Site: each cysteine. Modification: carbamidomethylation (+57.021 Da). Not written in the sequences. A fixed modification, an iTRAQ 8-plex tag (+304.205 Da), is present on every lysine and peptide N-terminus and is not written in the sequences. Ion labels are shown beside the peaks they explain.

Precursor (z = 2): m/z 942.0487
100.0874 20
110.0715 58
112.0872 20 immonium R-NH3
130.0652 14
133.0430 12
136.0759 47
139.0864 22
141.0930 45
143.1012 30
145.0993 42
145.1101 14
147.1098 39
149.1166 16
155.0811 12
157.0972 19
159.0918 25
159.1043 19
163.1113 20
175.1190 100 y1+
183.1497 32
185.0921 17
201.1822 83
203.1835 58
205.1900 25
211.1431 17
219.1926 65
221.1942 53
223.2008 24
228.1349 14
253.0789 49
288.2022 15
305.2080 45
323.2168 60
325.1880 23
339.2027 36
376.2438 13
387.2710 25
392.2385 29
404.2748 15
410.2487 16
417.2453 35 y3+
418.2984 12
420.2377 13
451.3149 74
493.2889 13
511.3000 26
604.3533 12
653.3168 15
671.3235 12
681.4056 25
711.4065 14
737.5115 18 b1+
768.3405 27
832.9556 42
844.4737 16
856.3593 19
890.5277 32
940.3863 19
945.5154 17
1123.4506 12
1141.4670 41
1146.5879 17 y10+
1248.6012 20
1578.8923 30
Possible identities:
* KLAMVEADLER (90%)
Molecular formula: C68[13C]14H143N21[15N]2O24S
Calculated monoisotopic mass: 1882.0807 Da
Matched intensity: 10%
Cleavages seen: 3 of 10
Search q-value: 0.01
Residues the ladder does not order: L2-D8, L9-E10

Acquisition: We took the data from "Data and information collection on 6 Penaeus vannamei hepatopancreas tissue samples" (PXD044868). The sample was obtained from Penaeus vannamei. Recorded for this sample: material: hepatopancreas; treatment: white spot syndrome virus infection; time: 12 h post infection. Protease for the digest: trypsin. Instrument: Q Exactive HF.